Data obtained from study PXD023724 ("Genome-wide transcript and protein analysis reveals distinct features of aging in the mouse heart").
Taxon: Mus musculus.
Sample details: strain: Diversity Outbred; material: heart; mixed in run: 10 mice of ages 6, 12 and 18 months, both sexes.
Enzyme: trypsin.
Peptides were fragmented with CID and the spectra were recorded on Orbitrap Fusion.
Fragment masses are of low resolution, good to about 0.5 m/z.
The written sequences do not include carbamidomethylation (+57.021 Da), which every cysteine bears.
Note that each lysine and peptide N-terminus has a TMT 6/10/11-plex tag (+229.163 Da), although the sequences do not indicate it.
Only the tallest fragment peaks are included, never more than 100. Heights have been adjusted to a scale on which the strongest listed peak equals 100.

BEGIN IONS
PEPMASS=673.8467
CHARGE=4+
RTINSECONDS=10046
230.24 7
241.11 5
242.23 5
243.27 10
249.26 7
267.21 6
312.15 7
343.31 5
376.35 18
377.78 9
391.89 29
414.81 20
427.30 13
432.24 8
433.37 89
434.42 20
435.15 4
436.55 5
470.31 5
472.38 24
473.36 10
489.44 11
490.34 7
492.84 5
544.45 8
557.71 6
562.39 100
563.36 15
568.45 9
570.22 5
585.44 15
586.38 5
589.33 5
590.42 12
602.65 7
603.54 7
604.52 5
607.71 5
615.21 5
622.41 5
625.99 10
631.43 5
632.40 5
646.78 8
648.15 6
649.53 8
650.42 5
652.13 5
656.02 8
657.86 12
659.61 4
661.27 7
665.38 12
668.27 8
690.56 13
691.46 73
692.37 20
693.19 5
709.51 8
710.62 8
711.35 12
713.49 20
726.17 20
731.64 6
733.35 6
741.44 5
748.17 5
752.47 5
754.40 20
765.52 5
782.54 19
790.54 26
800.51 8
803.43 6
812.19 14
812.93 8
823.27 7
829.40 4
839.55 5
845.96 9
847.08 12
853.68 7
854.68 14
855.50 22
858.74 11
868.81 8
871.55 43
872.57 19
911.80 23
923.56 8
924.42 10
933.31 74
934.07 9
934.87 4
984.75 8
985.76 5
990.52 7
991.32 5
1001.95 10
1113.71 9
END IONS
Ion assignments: no ion series assigned
Proposed peptides: none found
Precursor neutral mass: 2691.358 Da